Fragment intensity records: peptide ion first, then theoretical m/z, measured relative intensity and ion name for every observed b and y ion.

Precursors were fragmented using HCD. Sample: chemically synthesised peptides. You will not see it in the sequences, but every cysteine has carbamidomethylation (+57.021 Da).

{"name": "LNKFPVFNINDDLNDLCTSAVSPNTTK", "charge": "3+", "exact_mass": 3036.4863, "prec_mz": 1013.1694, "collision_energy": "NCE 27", "productMz": [147.113, 228.134, 248.160, 349.208, 356.229, 463.251, 480.769, 503.298, 560.304, 583.280, 600.350, 639.822, 647.336, 699.419, 709.359, 746.404, 754.357, 765.901, 810.898, 817.441, 822.923, 846.487, 880.436, 904.473, 936.978, 960.530, 1005.521, 1016.993, 1039.489, 1067.517, 1073.614, 1096.510, 1111.033, 1146.552, 1165.552, 1170.045, 1196.086, 1239.602, 1268.105, 1278.636, 1302.684, 1341.639, 1393.663, 1395.674, 1405.687, 1417.711, 1462.708, 1507.706, 1530.795, 1620.790, 1644.838, 1759.865, 1872.949, 1964.887], "height": [4, 10, 6, 7, 14, 3, 1, 34, 60, 7, 3, 1, 100, 19, 5, 49, 1, 2, 1, 39, 4, 13, 22, 56, 13, 9, 63, 6, 2, 3, 10, 3, 3, 3, 66, 3, 3, 2, 5, 13, 4, 2, 11, 2, 2, 5, 1, 10, 3, 2, 3, 3, 3, 1], "ann": ["y1", "b2", "y2", "y3", "b3", "y4", "b8^2+", "b4", "y5", "y11^2+", "b5", "y12^2+", "y6", "b6", "b12^2+", "y7", "y14^2+", "b13^2+", "y15^2+", "y8", "b14^2+", "b7", "b15^2+", "y9", "b16^2+", "b8", "y10", "b17^2+", "y19^2+", "b18^2+", "b9", "y20^2+", "b19^2+", "b20^2+", "y11", "y21^2+", "b21^2+", "b22^2+", "y23^2+", "y12", "b11", "y24^2+", "y13", "b25^2+", "y25^2+", "b12", "y26^2+", "y14", "b13", "y15", "b14", "b15", "b16", "y18"]}

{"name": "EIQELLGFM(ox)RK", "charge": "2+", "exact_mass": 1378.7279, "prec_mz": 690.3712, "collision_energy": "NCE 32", "productMz": [147.113, 243.134, 303.214, 327.673, 371.193, 384.215, 440.757, 450.249, 500.235, 505.279, 569.308, 597.318, 613.319, 625.850, 654.339, 726.403, 767.423, 783.425, 880.507, 1009.550, 1137.609], "height": [4, 22, 9, 2, 54, 4, 7, 9, 44, 6, 33, 13, 17, 10, 100, 3, 61, 1, 31, 29, 19], "ann": ["y1", "b2", "y2", "y5^2+", "b3", "y6^2+", "y7^2+", "y3", "b4", "y8^2+", "y9^2+", "y4", "b5", "y10^2+", "y5", "b6", "y6", "b7", "y7", "y8", "y9"]}

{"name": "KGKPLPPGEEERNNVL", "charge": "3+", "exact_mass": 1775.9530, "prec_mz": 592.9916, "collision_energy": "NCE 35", "productMz": [132.102, 186.124, 231.170, 262.681, 311.208, 314.219, 359.734, 388.245, 411.271, 452.766, 517.287, 524.355, 578.783, 615.357, 621.408, 627.310, 659.859, 716.881, 744.400, 773.902, 823.436, 824.936, 873.442, 904.525, 1002.485, 1033.568, 1059.506, 1156.559, 1253.612], "height": [19, 7, 6, 2, 37, 28, 10, 4, 9, 5, 3, 45, 9, 5, 9, 42, 2, 12, 11, 100, 13, 2, 11, 3, 6, 1, 18, 34, 3], "ann": ["y1", "b2", "y2", "b5^2+", "b6^2+", "b3", "b7^2+", "b8^2+", "b4", "b9^2+", "b10^2+", "b5", "y10^2+", "y5", "b6", "y11^2+", "b12^2+", "b13^2+", "y6", "b14^2+", "b15^2+", "y15^2+", "y7", "b9", "y8", "b10", "y9", "y10", "y11"]}

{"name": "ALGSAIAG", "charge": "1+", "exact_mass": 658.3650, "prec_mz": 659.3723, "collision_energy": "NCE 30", "productMz": [147.076, 185.128, 242.150, 260.160, 329.182, 331.198, 400.219, 418.230, 475.251, 513.303, 584.340], "height": [2, 11, 5, 5, 27, 5, 100, 2, 3, 68, 34], "ann": ["y2", "b2", "b3", "y3", "b4", "y4", "b5", "y5", "y6", "b6", "b7"]}

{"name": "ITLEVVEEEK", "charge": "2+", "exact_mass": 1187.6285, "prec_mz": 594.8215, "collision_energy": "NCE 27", "productMz": [147.113, 215.139, 276.155, 328.223, 405.198, 457.266, 487.756, 534.241, 538.280, 556.334, 633.309, 655.403, 732.377, 861.420, 974.504, 1075.552], "height": [2, 50, 5, 2, 6, 8, 12, 12, 4, 3, 29, 1, 44, 56, 100, 43], "ann": ["y1", "b2", "y2", "b3", "y3", "b4", "y8^2+", "y4", "y9^2+", "b5", "y5", "b6", "y6", "y7", "y8", "y9"]}

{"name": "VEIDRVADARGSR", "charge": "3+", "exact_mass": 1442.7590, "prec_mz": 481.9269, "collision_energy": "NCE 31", "productMz": [175.119, 229.118, 273.659, 319.172, 898.463], "height": [1, 2, 100, 1, 20], "ann": ["y1", "b2", "y5^2+", "y3", "b8"]}

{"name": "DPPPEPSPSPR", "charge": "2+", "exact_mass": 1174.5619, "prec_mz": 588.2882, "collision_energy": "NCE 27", "productMz": [213.087, 310.140, 433.722, 482.248, 530.775, 536.235, 640.341, 769.384, 866.437, 963.489], "height": [12, 9, 2, 100, 11, 3, 11, 2, 20, 27], "ann": ["b2", "b3", "y8^2+", "y9^2+", "y10^2+", "b5", "y6", "y7", "y8", "y9"]}

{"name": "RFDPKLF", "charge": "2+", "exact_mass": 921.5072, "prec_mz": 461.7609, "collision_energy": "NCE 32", "productMz": [166.086, 279.170, 304.177, 322.679, 379.221, 407.265, 419.204, 504.318, 516.257, 644.352, 757.436], "height": [8, 10, 3, 5, 18, 2, 100, 9, 13, 27, 2], "ann": ["y1", "y2", "b2", "b5^2+", "b6^2+", "y3", "b3", "y4", "b4", "b5", "b6"]}

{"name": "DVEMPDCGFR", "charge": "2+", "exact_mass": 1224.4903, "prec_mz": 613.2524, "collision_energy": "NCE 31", "productMz": [175.119, 215.103, 322.187, 344.145, 376.163, 379.209, 441.683, 539.240, 654.266, 751.319, 882.360, 1011.402], "height": [6, 40, 2, 37, 28, 2, 3, 24, 6, 100, 27, 28], "ann": ["y1", "b2", "y2", "b3", "y6^2+", "y3", "y7^2+", "y4", "y5", "y6", "y7", "y8"]}

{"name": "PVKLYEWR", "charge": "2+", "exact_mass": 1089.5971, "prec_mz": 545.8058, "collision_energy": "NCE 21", "productMz": [175.119, 197.128, 325.223, 361.198, 438.307, 447.745, 490.241, 497.279, 601.371, 653.304, 730.413, 766.388, 894.483, 916.493, 993.552], "height": [4, 41, 23, 46, 26, 100, 10, 20, 6, 50, 36, 57, 68, 4, 7], "ann": ["y1", "b2", "b3", "y2", "b4", "y6^2+", "y3", "y7^2+", "b5", "y4", "b6", "y5", "y6", "b7", "y7"]}

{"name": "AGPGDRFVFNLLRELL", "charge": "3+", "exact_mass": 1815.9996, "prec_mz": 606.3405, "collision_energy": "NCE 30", "productMz": [129.066, 132.102, 226.119, 245.186, 283.140, 378.753, 400.706, 435.774, 474.240, 509.308, 530.330, 531.262, 554.268, 587.804, 643.414, 701.337, 710.427, 722.396, 756.498, 767.941, 786.918, 796.451, 800.405, 843.460, 844.978, 870.541, 873.489, 947.473, 1017.609, 1061.516, 1174.600], "height": [15, 35, 2, 8, 2, 6, 13, 2, 8, 3, 36, 14, 2, 7, 100, 9, 6, 6, 44, 8, 35, 42, 31, 33, 45, 51, 21, 13, 20, 12, 2], "ann": ["b2", "y1", "b3", "y2", "b4", "y6^2+", "b8^2+", "y7^2+", "b9^2+", "y8^2+", "y4", "b10^2+", "b6", "b11^2+", "y5", "b7", "y11^2+", "b13^2+", "y6", "y12^2+", "b14^2+", "y13^2+", "b8", "b15^2+", "y14^2+", "y7", "y15^2+", "b9", "y8", "b10", "b11"]}

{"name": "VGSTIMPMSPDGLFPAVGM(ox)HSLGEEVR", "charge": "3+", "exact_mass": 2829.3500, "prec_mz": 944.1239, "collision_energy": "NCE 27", "productMz": [175.119, 274.187, 345.177, 458.261, 589.301, 699.346, 702.378, 772.880, 789.410, 817.395, 857.933, 926.469, 963.973, 1007.489, 1073.009, 1073.504, 1121.539, 1130.526, 1187.055, 1229.594, 1243.597, 1397.684, 1544.753], "height": [4, 4, 4, 11, 12, 10, 2, 4, 4, 2, 5, 4, 19, 13, 5, 4, 100, 7, 30, 2, 6, 17, 5], "ann": ["y1", "y2", "b4", "b5", "b6", "y13^2+", "y6", "y14^2+", "y7", "b8", "y16^2+", "y8", "y18^2+", "y19^2+", "y20^2+", "y9", "b22^2+", "y10", "y22^2+", "y11", "y23^2+", "y13", "y14"]}